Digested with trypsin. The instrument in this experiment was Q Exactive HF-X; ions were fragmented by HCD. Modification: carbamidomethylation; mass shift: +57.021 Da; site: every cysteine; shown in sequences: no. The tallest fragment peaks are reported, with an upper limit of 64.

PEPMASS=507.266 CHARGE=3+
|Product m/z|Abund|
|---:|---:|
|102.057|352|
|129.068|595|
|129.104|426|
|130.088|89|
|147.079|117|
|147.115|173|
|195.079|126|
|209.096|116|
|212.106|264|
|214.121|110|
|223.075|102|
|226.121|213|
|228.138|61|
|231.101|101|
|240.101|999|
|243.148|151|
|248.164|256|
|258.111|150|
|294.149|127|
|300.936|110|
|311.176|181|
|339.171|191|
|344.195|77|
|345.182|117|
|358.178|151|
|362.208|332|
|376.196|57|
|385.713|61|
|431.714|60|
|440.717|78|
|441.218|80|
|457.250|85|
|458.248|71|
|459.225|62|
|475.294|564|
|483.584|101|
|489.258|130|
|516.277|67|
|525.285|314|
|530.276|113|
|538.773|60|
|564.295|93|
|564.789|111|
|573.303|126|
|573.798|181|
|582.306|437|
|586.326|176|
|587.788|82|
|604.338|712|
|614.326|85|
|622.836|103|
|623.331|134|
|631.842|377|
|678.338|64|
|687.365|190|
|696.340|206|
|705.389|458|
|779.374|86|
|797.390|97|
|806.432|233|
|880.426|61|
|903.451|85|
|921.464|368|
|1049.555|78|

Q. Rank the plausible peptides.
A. {"EQVNKDTTELNTK": 0.99}

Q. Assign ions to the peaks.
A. 147.115 [y1+]; 248.164 [y2+]; 362.208 [y3+]; 475.294 [y4+]; 604.338 [y5+]; 705.389 [y6+]; 806.432 [y7+]; 921.464 [y8+]; 1049.555 [y9+]; 525.285 [y9++]; 582.306 [y10++]; 631.842 [y11++]; 258.111 [b2+]; 129.104 [y1-H2O+]; 130.088 [y1-NH3+]; 344.195 [y3-H2O+]; 345.182 [y3-NH3+]; 586.326 [y5-H2O+]; 903.451 [y8-H2O+]; 516.277 [y9-H2O++]; 573.303 [y10-H2O++]; 573.798 [y10-NH3++]; 622.836 [y11-H2O++]; 623.331 [y11-NH3++]; 240.101 [b2-H2O+]; 339.171 [b3-H2O+]; 696.340 [b6-H2O+]; 797.390 [b7-H2O+]; 678.338 [b12-H2O++]; 102.057 [a1+]; 214.121 [internal-VN]; 228.138 [internal-QV]; 231.101 [internal-TE]; 243.148 [internal-NK]; 358.178 [internal-NKD]; 457.250 [internal-VNKD]; 459.225 [internal-NKDT]